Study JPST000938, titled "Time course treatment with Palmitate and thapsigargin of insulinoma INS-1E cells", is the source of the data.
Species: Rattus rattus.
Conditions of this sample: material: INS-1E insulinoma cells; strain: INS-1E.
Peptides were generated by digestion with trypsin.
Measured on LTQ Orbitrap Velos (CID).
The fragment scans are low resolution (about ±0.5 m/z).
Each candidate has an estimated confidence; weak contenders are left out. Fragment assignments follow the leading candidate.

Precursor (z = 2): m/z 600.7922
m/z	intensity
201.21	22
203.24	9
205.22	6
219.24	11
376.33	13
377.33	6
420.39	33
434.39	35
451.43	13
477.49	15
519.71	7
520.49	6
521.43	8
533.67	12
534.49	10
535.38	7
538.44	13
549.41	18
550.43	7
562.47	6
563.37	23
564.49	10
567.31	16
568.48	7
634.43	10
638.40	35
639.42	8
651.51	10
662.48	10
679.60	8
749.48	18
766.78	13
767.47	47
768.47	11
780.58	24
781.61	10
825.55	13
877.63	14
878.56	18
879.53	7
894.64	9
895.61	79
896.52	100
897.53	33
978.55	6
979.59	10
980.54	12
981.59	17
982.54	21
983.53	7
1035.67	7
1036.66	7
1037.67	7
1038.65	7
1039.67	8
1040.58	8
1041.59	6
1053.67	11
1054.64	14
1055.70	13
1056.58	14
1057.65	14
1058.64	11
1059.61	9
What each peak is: 567.31 (y4), 638.40 (y5 +A), 767.47 (y6 +E), 434.39 (b1 +(+304.21)-E), 563.37 (b2 +E), 634.43 (b3 +A), 564.49 (b2 M+1), 568.48 (y4 M+1), 639.42 (y5 M+1), 768.47 (y6 M+1)
Best hit: (+304.21)-EEASSW(+31.99)R 85%
Calculated monoisotopic mass: 1199.5725 Da | Mass error: -2.2 ppm | Order not shown by the fragments: S4-R7